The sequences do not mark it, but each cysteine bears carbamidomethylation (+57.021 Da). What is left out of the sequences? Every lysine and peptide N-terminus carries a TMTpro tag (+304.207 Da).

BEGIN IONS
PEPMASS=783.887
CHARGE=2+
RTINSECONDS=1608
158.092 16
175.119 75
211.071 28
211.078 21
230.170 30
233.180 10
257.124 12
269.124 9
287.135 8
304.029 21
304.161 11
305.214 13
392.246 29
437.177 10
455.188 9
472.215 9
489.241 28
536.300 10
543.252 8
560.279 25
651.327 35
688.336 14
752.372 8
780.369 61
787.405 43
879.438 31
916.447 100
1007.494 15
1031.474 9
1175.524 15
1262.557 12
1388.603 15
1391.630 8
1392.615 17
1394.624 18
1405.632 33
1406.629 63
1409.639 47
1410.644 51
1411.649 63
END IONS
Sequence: SGSDEVQAGQER - 0.99
Measured neutral mass: 1565.759 Da
Residues whose order the peaks leave open: G2-S3, G9-Q10
Matched peaks: 175.119 y1; 304.161 y2; 489.241 y4; 560.279 y5; 688.336 y6; 787.405 y7; 916.447 y8; 1031.474 y9; 1175.524 y11; 392.246 b1; 536.300 b3; 651.327 b4; 780.369 b5; 879.438 b6; 1007.494 b7; 158.092 y1-NH3; 287.135 y2-NH3; 472.215 y4-NH3; 543.252 y5-NH3; 752.372 a5; 257.124 QAG internal; 305.214 tag ion

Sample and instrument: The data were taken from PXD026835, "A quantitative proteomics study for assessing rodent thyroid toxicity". Species: Rattus norvegicus. Recorded for this sample: strain: Wistar (RjHan:WI), male; material: liver; fraction: 2. Digestion enzyme: trypsin. Fragment spectra were generated by HCD and measured on Q Exactive HF.